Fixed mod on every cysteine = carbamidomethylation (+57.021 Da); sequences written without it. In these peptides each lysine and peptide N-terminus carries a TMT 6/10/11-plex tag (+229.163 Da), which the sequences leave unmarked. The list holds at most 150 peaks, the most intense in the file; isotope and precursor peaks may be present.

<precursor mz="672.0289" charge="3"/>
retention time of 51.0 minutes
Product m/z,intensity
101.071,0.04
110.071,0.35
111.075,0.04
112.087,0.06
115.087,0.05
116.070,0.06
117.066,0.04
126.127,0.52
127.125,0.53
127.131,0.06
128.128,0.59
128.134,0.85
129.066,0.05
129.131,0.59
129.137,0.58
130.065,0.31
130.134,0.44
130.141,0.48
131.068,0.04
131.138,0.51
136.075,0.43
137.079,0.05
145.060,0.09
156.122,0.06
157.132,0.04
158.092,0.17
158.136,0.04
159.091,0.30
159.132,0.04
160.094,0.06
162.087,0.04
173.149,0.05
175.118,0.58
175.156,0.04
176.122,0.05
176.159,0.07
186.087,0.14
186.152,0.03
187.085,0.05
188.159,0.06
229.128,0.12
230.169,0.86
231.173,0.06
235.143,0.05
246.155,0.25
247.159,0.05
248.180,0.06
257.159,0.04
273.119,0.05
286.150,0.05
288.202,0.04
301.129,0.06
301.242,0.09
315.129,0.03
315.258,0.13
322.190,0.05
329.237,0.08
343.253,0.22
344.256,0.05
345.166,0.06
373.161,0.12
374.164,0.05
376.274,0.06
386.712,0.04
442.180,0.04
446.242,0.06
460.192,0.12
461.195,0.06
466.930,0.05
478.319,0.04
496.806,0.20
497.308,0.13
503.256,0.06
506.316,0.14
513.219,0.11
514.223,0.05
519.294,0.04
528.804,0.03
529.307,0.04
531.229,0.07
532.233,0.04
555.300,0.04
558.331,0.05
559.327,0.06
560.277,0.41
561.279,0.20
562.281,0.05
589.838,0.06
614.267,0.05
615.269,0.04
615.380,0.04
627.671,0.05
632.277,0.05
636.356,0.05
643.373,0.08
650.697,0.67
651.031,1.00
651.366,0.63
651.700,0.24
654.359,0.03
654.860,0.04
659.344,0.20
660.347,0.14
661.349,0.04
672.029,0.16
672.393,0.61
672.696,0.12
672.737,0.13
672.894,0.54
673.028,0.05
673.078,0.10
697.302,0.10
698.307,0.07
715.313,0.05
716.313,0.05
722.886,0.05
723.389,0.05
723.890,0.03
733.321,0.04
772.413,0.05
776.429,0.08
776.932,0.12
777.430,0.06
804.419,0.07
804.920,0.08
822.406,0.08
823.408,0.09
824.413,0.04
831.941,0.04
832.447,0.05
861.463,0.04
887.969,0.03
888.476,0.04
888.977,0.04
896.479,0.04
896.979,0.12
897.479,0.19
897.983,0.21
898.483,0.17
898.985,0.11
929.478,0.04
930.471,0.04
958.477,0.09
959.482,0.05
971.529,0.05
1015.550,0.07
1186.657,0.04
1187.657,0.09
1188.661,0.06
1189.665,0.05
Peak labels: 175.118 y1 +R, 288.202 y2 +L, 528.804 y6^2, 343.253 b1 +L, 506.316 b2 +Y, 643.373 b3 +H, 322.190 b3^2, 772.413 b4 +E, 386.712 b4^2, 958.477 b6 +AD, 158.092 y1-17, 496.806 y6-64^2, 315.258 a1, 478.319 a2, 615.380 a3, 650.697 parent-64^3, 672.029 parent^3, 110.071 Imm-H, 112.087 Imm-R-17, 136.075 Imm-Y, 230.169 tag ion, 126.127 reporter, 127.125 reporter, 127.131 reporter, 128.128 reporter, 128.134 reporter, 129.131 reporter, 129.137 reporter, 130.134 reporter, 130.141 reporter, 131.138 reporter, 111.075 Imm-H isotope, 137.079 Imm-Y isotope, 176.122 y1 isotope, 231.173 tag ion isotope, 344.256 b1 isotope, 497.308 y6-64^2 isotope, 529.307 y6^2 isotope, 651.031 parent-64^3 isotope, 651.366 parent-64^3 2nd isotope, 651.700 parent-64^3 3rd isotope, 959.482 b6 isotope
Putative IDs:
#1 LYHEADKTYM(ox)LR (0.99)
Modified residues: oxidation on M10; Chemical formula: C85[13C]8H146N20[15N]2O25S; Error: -5.5 ppm; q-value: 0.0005; Protein's organism: Mus musculus; Neutral mass: 2013.065 Da

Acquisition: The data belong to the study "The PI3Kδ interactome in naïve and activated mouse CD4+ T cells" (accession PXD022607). Sample origin: Mus musculus. Sample details: material: CD4+ T cell blasts; extract: streptavidin affinity purification; mixed: p110δ-AviTag vs control pull-down, unstimulated vs TCR-stimulated. Proteolysis: trypsin. Mass spectrometer: Q Exactive Plus. Fragmentation method: HCD.